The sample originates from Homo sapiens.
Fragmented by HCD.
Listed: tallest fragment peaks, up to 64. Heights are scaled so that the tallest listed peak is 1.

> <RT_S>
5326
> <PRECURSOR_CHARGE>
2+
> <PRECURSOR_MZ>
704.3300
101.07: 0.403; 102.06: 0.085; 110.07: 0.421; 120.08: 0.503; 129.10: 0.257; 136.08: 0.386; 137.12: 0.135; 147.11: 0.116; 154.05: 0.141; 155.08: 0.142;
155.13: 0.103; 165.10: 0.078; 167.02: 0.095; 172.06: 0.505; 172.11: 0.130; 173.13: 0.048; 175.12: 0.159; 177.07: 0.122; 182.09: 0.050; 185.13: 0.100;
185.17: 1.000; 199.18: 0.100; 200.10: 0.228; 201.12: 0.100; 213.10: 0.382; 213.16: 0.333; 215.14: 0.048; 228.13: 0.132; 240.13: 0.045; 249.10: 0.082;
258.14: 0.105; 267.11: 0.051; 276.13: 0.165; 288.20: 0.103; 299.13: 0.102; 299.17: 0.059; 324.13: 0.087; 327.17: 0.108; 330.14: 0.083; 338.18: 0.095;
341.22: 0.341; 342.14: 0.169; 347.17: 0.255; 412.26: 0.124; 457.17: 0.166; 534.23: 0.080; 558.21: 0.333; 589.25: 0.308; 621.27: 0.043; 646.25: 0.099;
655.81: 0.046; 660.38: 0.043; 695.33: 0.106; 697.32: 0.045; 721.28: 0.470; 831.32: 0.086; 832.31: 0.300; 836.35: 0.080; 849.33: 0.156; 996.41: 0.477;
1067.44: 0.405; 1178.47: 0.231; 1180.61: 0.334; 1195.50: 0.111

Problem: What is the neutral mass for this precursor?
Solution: The neutral mass is 1406.645 Da, from (m/z − 1.00728) × 2.

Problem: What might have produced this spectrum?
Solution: {"LVQAFQYTDEHG": "very high, 99%"}

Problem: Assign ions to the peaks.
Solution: 101.07 (imm Q); 102.06 (imm E); 110.07 (imm H); 120.08 (imm F); 136.08 (imm Y); 172.11 (QA-28 internal); 185.17 (a2); 200.10 (QA internal); 213.10 (y2); 213.16 (b2); 228.13 (VQ internal); 249.10 (EH-18 internal); 267.11 (EH internal); 276.13 (FQ internal); 299.17 (VQA internal); 324.13 (y3-18); 341.22 (b3); 342.14 (y3); 347.17 (QAF internal); 412.26 (b4); 457.17 (y4); 558.21 (y5); 589.25 (y10-18(2+)); 695.33 (prec-18(2+)); 721.28 (y6); 831.32 (y7-18); 832.31 (y7-17); 849.33 (y7); 996.41 (y8); 1067.44 (y9); 1178.47 (y10-17); 1195.50 (y10)

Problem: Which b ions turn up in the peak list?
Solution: b2, b3 and b4.